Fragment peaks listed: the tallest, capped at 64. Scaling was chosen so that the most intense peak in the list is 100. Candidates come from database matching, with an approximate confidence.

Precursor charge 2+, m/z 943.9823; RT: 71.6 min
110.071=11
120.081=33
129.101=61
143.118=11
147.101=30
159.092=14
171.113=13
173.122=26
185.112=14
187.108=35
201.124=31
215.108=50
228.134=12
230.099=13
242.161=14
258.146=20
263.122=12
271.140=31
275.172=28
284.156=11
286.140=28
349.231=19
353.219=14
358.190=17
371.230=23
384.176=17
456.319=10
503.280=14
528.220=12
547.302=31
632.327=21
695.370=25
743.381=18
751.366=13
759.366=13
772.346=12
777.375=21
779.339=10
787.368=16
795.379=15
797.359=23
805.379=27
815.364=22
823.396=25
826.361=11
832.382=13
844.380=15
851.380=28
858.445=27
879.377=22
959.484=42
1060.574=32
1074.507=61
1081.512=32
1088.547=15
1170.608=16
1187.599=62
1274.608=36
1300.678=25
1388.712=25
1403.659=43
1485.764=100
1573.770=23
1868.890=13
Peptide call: LSIGIEDADDLLEDIKQ
Match confidence: confident
Chemical formula: C81H135N19O32
Share of listed intensity explained: 17%
Residues the ladder does not order: L1-S2, D7-A8, D9-L12, D14-I15, K16-Q17
Explained peaks:
275.172: y2
503.280: y4
632.327: y5
1088.547: y9
1274.608: y11
1403.659: y12
1573.770: y14
201.124: b2
371.230: b4
258.146: y2-NH3
353.219: b4-H2O

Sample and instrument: Cleaved with trypsin.